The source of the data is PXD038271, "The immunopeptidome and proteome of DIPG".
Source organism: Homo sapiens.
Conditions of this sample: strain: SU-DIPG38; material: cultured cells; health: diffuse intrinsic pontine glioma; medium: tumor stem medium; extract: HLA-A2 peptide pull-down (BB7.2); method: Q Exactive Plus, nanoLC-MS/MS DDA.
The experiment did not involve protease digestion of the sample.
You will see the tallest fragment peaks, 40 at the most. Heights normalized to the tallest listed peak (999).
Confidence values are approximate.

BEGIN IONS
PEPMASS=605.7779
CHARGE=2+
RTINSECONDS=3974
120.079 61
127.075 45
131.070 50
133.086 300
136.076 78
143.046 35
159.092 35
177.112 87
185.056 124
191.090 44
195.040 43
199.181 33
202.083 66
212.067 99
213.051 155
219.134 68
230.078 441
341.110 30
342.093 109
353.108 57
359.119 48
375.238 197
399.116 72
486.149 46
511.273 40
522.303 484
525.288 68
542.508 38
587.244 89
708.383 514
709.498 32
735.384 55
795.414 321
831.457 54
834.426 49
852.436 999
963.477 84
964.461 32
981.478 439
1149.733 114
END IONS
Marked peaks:
y(2) +SL 219.134
y(3) +R 375.238
y(4) +F 522.303
y(5) +W 708.383
y(6) +S 795.414
y(7) +G 852.436
y(8) +E 981.478
b(2) +DN 230.078
b(3) +E 359.119
y(7)-H2O 834.426
y(8)-H2O 963.477
y(8)-NH3 964.461
b(2)-H2O 212.067
b(2)-NH3 213.051
b(3)-H2O 341.110
b(3)-NH3 342.093
b(4)-NH3 399.116
b(5)-NH3 486.149
a(2) 202.083
F immonium 120.079
W immonium 159.092
Match: DNEGSWFRSL
Estimated probability: 0.99
Other contenders: none
Modifications: none; Calculated mass: 1209.5415 Da; Precursor error: -0.2 ppm; Share of listed intensity explained: 76%; Backbone bonds with an ion: 7 of 9; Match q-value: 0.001; Source protein: Protein NipSnap homolog 1 (NIPSNAP1, Q9BPW8); Protein positions: 38-47; Species: Homo sapiens; Observed mass: 1209.541 Da; Order not fixed by the main ion series: D1-N2, S9-L10